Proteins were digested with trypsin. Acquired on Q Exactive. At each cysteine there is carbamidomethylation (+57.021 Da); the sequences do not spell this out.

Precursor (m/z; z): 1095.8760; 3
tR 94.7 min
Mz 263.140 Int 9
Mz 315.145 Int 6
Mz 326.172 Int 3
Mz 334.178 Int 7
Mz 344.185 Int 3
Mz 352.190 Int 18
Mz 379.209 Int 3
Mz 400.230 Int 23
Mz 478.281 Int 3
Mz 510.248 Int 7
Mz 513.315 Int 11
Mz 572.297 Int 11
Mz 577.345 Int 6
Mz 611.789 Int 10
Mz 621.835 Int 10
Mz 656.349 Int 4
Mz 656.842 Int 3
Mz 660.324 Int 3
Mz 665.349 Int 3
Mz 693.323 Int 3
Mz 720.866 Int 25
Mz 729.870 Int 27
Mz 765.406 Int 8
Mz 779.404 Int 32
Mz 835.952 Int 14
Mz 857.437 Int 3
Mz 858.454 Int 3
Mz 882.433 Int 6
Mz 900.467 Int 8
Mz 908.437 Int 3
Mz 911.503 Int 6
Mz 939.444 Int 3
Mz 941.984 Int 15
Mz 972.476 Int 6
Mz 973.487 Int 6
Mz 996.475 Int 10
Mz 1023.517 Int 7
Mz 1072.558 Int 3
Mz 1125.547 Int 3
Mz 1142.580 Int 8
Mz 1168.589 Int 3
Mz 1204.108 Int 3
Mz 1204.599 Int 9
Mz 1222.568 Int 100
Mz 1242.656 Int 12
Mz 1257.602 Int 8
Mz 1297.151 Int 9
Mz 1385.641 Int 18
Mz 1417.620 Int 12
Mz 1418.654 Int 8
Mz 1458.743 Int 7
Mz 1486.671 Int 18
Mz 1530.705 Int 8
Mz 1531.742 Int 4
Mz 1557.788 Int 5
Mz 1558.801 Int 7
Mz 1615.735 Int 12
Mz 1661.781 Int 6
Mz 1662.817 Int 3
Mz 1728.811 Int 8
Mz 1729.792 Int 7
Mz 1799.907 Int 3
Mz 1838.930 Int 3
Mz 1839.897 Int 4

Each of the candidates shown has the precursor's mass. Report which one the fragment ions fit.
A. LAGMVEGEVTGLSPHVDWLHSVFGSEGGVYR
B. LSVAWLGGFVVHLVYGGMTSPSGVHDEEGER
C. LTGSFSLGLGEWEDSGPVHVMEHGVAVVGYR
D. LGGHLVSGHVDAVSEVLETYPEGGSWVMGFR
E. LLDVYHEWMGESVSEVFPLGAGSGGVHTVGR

D, LGGHLVSGHVDAVSEVLETYPEGGSWVMGFR. b and y ions matched to peaks: 0 for A, 0 for B, 0 for C, 27 for D and 0 for E.

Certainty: 0.98
Identified fragments: LET-H2O internal = 326.172, LET internal = 344.185, y3 = 379.209, b5 = 478.281, y4 = 510.248, b12++ = 572.297, b6 = 577.345, y11++ = 611.789, b13++ = 621.835, b14-H2O++ = 656.349, b14++ = 665.349, y12++ = 693.323, b15-H2O++ = 720.866, b15++ = 729.870, b16++ = 779.404, b17++ = 835.952, b9 = 858.454, y7 = 882.433, b18++ = 900.467, y8 = 939.444, b19-H2O++ = 941.984, y9 = 996.475, b20-H2O++ = 1023.517, b11 = 1072.558, y11 = 1222.568, b13 = 1242.656, y12 = 1385.641, b15 = 1458.743, y13 = 1486.671, b16 = 1557.788, b16 13C = 1558.801, y14 = 1615.735, y15 = 1728.811, b18 = 1799.907
Likely co-fragmented peptide: TLWQMLCDGIDATGDIPAGR (2+, m/z 1095.53): y4 = 400.230, y5 = 513.315, y10 = 972.476, y12 = 1142.580, y13 = 1257.602